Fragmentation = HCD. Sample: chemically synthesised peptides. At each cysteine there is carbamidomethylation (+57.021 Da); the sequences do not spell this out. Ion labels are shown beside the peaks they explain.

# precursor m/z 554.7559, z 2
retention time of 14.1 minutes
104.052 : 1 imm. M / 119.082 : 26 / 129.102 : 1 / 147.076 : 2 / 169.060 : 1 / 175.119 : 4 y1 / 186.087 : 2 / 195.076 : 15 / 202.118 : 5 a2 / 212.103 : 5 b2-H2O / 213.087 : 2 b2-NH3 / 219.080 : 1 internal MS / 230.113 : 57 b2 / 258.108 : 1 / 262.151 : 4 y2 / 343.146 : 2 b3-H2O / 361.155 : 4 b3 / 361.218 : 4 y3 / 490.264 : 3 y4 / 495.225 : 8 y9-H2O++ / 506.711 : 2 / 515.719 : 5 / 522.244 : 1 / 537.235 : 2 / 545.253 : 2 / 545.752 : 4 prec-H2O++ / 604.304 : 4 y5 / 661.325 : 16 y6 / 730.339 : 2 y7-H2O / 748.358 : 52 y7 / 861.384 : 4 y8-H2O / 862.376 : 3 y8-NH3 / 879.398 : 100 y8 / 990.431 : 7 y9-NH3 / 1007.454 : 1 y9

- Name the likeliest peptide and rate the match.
  1) TQMSGNEVSR, probability 99%

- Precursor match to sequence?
  Calculated m/z 554.7562 implies an error of -0.6 ppm.